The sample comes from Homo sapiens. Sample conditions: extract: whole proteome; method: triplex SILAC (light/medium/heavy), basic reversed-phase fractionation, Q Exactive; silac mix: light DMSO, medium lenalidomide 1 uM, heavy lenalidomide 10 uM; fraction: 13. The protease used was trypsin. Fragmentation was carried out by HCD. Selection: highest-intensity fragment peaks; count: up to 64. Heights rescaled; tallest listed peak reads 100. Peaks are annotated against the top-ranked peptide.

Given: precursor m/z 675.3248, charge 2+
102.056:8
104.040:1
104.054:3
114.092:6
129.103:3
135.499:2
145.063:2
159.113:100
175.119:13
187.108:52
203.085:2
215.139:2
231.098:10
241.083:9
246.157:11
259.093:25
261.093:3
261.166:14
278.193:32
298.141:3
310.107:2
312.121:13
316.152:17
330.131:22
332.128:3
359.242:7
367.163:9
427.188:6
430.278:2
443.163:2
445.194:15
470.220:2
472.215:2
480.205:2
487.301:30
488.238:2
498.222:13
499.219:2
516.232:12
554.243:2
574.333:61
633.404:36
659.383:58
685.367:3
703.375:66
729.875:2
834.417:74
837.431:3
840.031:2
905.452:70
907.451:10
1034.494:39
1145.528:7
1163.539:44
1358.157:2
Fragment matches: 159.113: a2; 834.417: y8; 905.452: y9; 703.375: y7; 574.333: y6; 187.108: b2; 1163.539: y11; 1034.494: y10; 487.301: y5; 259.093: internal EE; 330.131: internal EEA; 316.152: b3; 445.194: b4; 312.121: internal EEA-H2O; 498.222: b5-H2O; 175.119: y1; 516.232: b5; 246.157: y2; 231.098: internal EE-CO; 241.083: internal EE-H2O; 102.056: imm. E; 1145.528: y11-H2O; 359.242: y3; 427.188: b4-H2O; 104.054: imm. M; 685.367: y7-H2O; 261.093: internal ME; 298.141: b3-H2O; 332.128: internal EAM; 488.238: a5; 430.278: y4; 203.085: internal AM; 145.063: internal SG
Peptide call: SVEEAMESGALAR, probability 99%
Modified residues: none
Theoretical neutral mass: 1348.6293 Da
Mass error: +4.3 ppm
Matched intensity: 79%
Cleavages seen: 11 of 12
Protein match: NLR family CARD domain-containing protein 3 (NLRC3, Q7RTR2)
Position in protein: 582-594
Organism: Homo sapiens
Neutral mass: 1348.635 Da